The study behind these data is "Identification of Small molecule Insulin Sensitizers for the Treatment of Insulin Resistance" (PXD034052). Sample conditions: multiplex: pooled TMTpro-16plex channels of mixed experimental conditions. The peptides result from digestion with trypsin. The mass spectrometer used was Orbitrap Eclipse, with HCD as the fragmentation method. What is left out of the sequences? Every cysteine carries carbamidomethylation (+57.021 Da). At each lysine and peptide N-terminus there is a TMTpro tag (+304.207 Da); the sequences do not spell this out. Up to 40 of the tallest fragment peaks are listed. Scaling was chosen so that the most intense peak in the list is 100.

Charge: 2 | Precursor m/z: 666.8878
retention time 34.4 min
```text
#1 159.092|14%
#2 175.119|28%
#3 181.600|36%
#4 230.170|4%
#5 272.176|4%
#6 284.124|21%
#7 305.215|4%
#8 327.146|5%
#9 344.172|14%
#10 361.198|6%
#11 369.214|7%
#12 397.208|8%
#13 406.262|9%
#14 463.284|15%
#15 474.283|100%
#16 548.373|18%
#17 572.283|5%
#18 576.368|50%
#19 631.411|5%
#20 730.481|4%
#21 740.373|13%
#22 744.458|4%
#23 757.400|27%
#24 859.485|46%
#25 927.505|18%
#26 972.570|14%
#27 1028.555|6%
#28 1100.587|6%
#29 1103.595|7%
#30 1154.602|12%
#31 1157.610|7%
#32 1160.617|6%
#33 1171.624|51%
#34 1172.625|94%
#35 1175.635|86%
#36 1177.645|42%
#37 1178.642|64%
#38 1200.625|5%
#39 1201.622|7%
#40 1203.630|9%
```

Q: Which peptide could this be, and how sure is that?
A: TGIPADIWR (99%)

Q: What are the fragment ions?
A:
ion	m/z
W immonium	159.092
y1	175.119
PAD internal	284.124
tag ion	305.215
y2-NH3	344.172
y2	361.198
IPAD internal	397.208
b1	406.262
b2	463.284
y3	474.283
a3	548.373
y4-NH3	572.283
b3	576.368
y6-NH3	740.373
b5	744.458
y6	757.400
b6	859.485
y8	927.505
b7	972.570

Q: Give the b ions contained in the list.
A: b1, b2, b3, b5, b6 and b7.

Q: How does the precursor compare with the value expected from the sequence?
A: Computed m/z 666.8834, giving +6.6 ppm error.